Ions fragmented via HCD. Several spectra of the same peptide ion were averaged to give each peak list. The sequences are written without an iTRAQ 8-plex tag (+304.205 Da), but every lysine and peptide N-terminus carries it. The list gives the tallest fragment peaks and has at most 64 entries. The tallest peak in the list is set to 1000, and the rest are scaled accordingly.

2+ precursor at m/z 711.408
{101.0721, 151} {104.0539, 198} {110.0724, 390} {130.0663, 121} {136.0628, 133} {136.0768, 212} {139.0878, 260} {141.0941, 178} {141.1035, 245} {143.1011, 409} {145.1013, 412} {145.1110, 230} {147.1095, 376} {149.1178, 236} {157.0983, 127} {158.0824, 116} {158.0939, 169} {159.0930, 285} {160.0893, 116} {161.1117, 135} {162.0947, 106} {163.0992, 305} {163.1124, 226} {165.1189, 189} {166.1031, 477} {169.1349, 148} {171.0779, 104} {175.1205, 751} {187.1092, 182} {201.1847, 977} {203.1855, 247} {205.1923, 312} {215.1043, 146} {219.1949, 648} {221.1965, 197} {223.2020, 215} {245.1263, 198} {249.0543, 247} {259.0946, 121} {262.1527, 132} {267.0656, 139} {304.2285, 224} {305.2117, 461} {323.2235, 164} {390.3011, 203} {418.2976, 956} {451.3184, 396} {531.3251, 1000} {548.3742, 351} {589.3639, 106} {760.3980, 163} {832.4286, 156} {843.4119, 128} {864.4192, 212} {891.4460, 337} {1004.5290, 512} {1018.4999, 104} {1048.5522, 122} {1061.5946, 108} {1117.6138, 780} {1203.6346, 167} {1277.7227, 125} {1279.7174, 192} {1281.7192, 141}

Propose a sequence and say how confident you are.
LLMNDGLVSR (firm, 99%)

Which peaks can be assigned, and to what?
104.0539 [Imm-M]; 158.0939 [y(1)-NH3]; 175.1205 [y(1)]; 245.1263 [y(2)-NH3]; 262.1527 [y(2)]; 305.2117 [cleaved tag]; 390.3011 [a(1)]; 418.2976 [b(1)]; 531.3251 [y(5)]; 760.3980 [y(7)]; 891.4460 [y(8)]; 1004.5290 [y(9)]; 1061.5946 [b(7)]

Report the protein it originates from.
AsmA family protein YhjG (yhjG, P37645), residues 529 to 538.

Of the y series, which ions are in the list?
y1, y2, y5, y7, y8 and y9.

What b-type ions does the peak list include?
b1 and b7.

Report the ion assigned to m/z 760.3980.
m/z 760.3980 is assigned as y(7), that is, the last 7 residues (NDGLVSR), charge 1+.